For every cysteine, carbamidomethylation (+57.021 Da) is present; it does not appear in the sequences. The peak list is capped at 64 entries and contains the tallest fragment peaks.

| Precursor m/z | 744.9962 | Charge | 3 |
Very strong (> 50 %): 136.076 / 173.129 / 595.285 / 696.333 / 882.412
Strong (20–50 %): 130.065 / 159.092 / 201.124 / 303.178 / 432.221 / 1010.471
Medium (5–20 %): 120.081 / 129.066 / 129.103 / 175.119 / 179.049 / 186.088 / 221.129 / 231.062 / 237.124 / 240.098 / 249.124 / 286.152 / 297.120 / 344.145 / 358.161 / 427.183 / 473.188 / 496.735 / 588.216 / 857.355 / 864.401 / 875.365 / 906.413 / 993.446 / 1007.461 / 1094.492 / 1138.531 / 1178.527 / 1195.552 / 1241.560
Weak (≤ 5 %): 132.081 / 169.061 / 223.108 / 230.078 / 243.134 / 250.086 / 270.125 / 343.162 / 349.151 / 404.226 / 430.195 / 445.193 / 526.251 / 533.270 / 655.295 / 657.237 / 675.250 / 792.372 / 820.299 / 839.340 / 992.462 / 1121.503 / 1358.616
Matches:
1. TVN[Deamidated]DLEDSYGQQWTYEQR - 85%
PTMs: deamidation on N3 | Chemical formula: C96H137N25O37 | Error: +2.7 ppm | Matched intensity: 77% | Neutral mass: 2231.967 Da | Order taken from the database: T1-V2, N3-S8
Interpreted peaks:
136.076 imm Y
159.092 imm W
173.129 a2
175.119 y1
186.088 internal-GQ
201.124 b2
231.062 internal-N[Deamidated]D
243.134 internal-LE
286.152 y2-NH3
303.178 y2
344.145 internal-N[Deamidated]DL
349.151 internal-YGQ
358.161 internal-DLE
432.221 y3
445.193 internal-LEDS
473.188 internal-N[Deamidated]DLE
496.735 y7-H2O 2+
526.251 b5-H2O
595.285 y4
655.295 b6-H2O
696.333 y5
857.355 b8-H2O
864.401 y6-H2O
875.365 b8
882.412 y6
992.462 y7-H2O
993.446 y7-NH3
1010.471 y7
1121.503 y8-NH3
1138.531 y8
1178.527 y9-NH3
1195.552 y9
1358.616 y10

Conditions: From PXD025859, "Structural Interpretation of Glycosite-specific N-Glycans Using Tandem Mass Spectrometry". The sample: organism: Mus musculus; material: brain; treatment: hexosaminidase. The protease used was trypsin. The measurements used Orbitrap Fusion Lumos as the mass spectrometer and HCD for fragmentation.